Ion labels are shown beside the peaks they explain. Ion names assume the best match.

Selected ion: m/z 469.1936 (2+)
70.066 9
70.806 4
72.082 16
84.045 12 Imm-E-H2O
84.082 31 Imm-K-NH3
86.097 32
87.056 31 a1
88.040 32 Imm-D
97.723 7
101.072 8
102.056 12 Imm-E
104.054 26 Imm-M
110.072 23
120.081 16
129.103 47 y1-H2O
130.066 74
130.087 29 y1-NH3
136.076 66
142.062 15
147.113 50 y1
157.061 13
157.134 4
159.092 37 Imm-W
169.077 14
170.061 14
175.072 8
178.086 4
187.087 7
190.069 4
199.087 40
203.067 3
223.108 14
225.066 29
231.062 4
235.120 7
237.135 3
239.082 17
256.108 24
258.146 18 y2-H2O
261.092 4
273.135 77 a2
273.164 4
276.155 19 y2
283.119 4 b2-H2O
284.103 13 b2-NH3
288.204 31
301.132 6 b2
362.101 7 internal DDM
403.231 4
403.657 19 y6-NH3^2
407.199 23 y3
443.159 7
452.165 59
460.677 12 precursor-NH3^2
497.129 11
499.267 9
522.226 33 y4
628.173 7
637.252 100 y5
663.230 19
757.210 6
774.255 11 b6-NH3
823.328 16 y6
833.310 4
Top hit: NWDDMEK (confidence 99%)
Modifications: none
Chemical formula: C39H56N10O15S
Calculated monoisotopic mass: 936.3647 Da
Mass error: +8.4 ppm
Precursor neutral mass: 936.373 Da
Cleavage: one end was not made by the enzyme

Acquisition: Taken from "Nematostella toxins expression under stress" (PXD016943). Sample species: Nematostella vectensis. Recorded for this sample: material: whole polyps (3 females pooled); strain: North Carolina population; treatment: control (20 °C, normal conditions). The proteins were cleaved with trypsin. The measurements used Q Exactive as the mass spectrometer and HCD for fragmentation.